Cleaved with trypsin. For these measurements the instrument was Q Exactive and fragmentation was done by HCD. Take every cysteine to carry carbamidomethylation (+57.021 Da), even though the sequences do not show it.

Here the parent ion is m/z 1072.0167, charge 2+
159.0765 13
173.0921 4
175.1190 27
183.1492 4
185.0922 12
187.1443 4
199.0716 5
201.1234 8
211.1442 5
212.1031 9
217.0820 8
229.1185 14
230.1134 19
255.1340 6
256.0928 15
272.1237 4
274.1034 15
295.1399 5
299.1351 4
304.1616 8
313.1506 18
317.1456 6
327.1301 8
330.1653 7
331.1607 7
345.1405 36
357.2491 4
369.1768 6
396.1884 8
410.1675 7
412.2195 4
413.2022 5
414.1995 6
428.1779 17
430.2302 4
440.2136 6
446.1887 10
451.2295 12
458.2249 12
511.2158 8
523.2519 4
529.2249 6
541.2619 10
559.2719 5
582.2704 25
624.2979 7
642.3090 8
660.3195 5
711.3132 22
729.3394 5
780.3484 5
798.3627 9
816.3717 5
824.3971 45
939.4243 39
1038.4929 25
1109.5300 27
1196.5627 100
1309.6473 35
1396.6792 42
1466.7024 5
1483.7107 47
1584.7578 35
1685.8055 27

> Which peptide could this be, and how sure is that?
IDTGATTSSISAVDIEMFER, probability 0.99

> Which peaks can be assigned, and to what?
- 175.1190: y1
- 304.1616: y2
- 451.2295: y3
- 582.2704: y4
- 711.3132: y5
- 824.3971: y6
- 939.4243: y7
- 1038.4929: y8
- 1109.5300: y9
- 1196.5627: y10
- 1309.6473: y11
- 1396.6792: y12
- 1483.7107: y13
- 1584.7578: y14
- 1685.8055: y15
- 229.1185: b2
- 330.1653: b3
- 458.2249: b5
- 559.2719: b6
- 660.3195: b7
- 369.1768: b4-H2O
- 440.2136: b5-H2O
- 541.2619: b6-H2O
- 642.3090: b7-H2O
- 729.3394: b8-H2O
- 816.3717: b9-H2O
- 201.1234: a2
- 430.2302: a5
- 159.0765: internal TG
- 173.0921: internal AT
- 199.0716: internal DT-H2O
- 212.1031: internal TGA-H2O
- 217.0820: internal DT
- 230.1134: internal TGA
- 256.0928: internal DTG-H2O
- 274.1034: internal DTG
- 331.1607: internal TGAT
- 345.1405: internal DTGA

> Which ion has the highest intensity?
m/z 1196.5627 is assigned as y10, that is, the last 10 residues (SAVDIEMFER), charge 1+.